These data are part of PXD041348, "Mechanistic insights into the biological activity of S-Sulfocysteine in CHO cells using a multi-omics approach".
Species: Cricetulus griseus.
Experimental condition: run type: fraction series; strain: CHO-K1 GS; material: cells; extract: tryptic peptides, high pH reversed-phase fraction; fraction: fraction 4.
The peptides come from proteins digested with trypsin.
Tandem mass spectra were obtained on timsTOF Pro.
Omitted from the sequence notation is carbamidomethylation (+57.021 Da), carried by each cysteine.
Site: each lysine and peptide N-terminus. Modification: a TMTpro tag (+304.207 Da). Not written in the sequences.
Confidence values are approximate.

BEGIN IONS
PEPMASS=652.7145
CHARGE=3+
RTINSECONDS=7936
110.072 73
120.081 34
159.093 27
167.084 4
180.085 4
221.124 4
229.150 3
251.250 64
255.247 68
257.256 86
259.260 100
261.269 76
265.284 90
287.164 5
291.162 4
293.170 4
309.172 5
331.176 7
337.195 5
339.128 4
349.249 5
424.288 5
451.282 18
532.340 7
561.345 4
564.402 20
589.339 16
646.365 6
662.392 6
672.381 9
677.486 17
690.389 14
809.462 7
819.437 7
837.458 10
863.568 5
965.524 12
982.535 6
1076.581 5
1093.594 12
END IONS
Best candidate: FHTFQQWLIK
Confidence: near certain
Next best: none close
Modified residues: only the fixed ones | Monoisotopic mass: 1955.1278 Da | Precursor error: -3.1 ppm | Share of listed intensity explained: 32% | Bond coverage: 7 of 9 | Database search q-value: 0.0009 | Neutral mass: 1955.122 Da
Fragment assignments:
110.072  Imm-H
120.081  Imm-F
159.093  Imm-W
424.288  a1
561.345  a2
564.402  y2
589.339  b2
662.392  a3
672.381  b3-H2O
677.486  y3
690.389  b3
809.462  a4
819.437  b4-H2O
837.458  b4
863.568  y4
965.524  b5
1093.594  b6